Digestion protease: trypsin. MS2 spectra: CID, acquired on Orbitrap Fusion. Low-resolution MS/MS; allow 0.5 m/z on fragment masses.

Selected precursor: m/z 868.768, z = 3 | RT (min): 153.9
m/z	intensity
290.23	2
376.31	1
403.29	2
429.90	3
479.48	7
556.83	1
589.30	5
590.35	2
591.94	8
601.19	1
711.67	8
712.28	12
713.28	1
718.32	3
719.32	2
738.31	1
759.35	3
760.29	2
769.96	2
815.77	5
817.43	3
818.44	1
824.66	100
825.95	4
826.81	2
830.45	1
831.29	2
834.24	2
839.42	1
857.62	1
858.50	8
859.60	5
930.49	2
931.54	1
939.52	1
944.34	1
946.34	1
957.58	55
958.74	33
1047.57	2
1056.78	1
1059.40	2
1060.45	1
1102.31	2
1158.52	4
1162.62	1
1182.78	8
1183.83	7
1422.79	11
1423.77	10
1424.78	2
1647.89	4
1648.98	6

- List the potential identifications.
  (tmt)-WVDEVVPGAPYDTEVEWLDR
Reliability: high

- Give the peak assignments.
  429.90 b(5)^2, 479.48 b(6)^2, 589.30 y(4), 590.35 y(4) isotope, 591.94 b(9)^2, 712.28 y(11)^2, 718.32 y(5), 719.32 y(5) isotope, 759.35 b(4), 760.29 b(4) isotope, 817.43 y(6), 818.44 y(6) isotope, 824.66 y(14)^2, 858.50 b(5), 859.60 b(5) isotope, 957.58 b(6), 958.74 b(6) isotope, 1158.52 b(18)^2, 1182.78 b(9), 1183.83 b(9) isotope, 1422.79 y(11), 1423.77 y(11) isotope, 1647.89 y(14)

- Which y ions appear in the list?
  y4, y5, y6, y11 and y14.

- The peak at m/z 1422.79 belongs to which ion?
  At m/z 1422.79 the ion is y(11), which denotes the last 11 residues (PYDTEVEWLDR), charge 1+.

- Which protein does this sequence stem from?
  ethanolamine-phosphate cytidylyltransferase (PAPYR_1898, A0ABQ8URJ4), residues 74 to 93.

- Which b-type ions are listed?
  b4, b5, b6, b9 and b18.